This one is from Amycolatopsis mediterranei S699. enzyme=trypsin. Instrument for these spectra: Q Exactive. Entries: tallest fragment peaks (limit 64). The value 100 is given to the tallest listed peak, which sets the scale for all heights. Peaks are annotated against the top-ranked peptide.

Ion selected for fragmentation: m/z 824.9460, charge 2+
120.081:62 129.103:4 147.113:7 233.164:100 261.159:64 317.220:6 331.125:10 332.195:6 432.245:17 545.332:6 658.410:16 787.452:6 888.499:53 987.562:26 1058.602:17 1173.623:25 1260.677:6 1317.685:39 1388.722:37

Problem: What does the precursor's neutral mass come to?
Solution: M = (m/z − 1.00728) × 2 = 1647.877 Da.

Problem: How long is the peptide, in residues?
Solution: 16 residues in total.

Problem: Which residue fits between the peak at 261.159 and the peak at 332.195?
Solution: The step is 71.036; alanine (A) has residue mass 71.037 and matches it.

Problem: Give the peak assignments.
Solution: 120.08 imm(F) | 129.10 y1-H2O | 147.11 y1 | 233.16 a2 | 261.16 b2 | 317.22 y3 | 331.13 internal-AGSD | 332.20 b3 | 432.25 y4 | 545.33 y5 | 658.41 y6 | 787.45 y7 | 888.50 y8 | 987.56 y9 | 1058.60 y10 | 1173.62 y11 | 1260.68 y12 | 1317.69 y13 | 1388.72 y14

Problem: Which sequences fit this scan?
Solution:
  LFAGSDAVTELIDAVK (prob. 99%)

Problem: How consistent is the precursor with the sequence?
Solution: The calculated m/z comes out at 824.9433, for an error of +3.3 ppm.

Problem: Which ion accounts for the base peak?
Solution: m/z 233.164 is labelled a2, which refers to the first 2 residues (LF), charge 1+, minus CO.

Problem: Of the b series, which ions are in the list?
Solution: b2 and b3.